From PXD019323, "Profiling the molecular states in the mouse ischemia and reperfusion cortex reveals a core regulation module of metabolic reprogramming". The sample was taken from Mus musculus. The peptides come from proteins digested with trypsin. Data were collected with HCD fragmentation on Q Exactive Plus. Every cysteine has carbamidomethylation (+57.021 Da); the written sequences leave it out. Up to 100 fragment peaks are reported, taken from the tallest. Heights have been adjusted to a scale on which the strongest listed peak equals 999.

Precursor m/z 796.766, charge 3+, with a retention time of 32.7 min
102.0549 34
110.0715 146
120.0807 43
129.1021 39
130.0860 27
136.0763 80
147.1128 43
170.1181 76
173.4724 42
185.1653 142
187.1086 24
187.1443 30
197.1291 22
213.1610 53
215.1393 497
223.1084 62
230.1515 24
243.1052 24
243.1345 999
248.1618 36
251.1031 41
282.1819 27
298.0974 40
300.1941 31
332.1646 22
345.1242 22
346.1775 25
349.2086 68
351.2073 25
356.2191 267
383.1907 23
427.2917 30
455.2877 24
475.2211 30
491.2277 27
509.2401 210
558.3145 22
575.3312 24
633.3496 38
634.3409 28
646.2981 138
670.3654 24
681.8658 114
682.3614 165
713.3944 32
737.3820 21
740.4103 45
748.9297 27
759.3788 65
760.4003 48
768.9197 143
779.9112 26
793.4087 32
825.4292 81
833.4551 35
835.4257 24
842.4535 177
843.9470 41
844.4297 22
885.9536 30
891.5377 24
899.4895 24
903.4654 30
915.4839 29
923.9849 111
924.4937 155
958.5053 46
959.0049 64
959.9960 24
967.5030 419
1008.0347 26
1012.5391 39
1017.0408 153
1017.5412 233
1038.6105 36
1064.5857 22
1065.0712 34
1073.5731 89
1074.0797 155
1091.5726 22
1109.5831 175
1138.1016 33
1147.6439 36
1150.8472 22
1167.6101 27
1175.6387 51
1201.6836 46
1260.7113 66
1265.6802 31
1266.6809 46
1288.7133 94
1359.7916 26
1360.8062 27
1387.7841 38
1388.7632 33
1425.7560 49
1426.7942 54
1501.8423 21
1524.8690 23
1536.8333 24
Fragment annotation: 147.1128 y1 +K; 248.1618 y2 +T; 349.2086 y3 +T; 509.2401 y4 +C; 646.2981 y5 +H; 759.3788 y6 +L; 915.4839 y8 +GV; 1012.5391 y9 +P; 1109.5831 y10 +P; 1265.6802 y11 +R; 633.3496 y11^2; 740.4103 y12^2 +K(+86.04); 1536.8333 y13 +G; 768.9197 y13^2; 842.4535 y14^2 +F; 923.9849 y15^2 +Y; 967.5030 y16^2 +S; 1017.0408 y17^2 +V; 1073.5731 y18^2 +L; 1138.1016 y19^2 +E; 243.1345 b2 +LE; 356.2191 b3 +L; 455.2877 b4 +V; 129.1021 y1-H2O; 130.0860 y1-NH3; 230.1515 y2-H2O; 491.2277 y4-H2O; 1091.5726 y10-H2O; 760.4003 y13-NH3^2; 833.4551 y14-H2O^2; 958.5053 y16-H2O^2; 1008.0347 y17-H2O^2; 1064.5857 y18-H2O^2; 1065.0712 y18-NH3^2; 215.1393 a2; 427.2917 a4; 185.1653 internal LV-CO; 187.1086 internal VS; 213.1610 internal LV; 223.1084 internal SY-CO; 251.1031 internal SY; 282.1819 internal LVS-H2O; 298.0974 internal HC; 300.1941 internal LVS; 575.3312 internal FGK(+86.04)R; 102.0549 E immonium; 110.0715 H immonium; 120.0807 F immonium; 136.0763 Y immonium; 924.4937 y15^2 isotope; 959.0049 y16-H2O^2 isotope; 1017.5412 y17^2 isotope; 1074.0797 y18^2 isotope; 1266.6809 y11 isotope
Candidates:
* LELVSYFGK(+86.04)RPPGVLHCTTK | 90%
Calculated mass: 2387.2671 Da | Bond coverage: 18 of 19 | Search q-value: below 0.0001 | Protein: 2',3'-cyclic-nucleotide 3'-phosphodiesterase (Cnp, P16330) | Position in protein: 235-254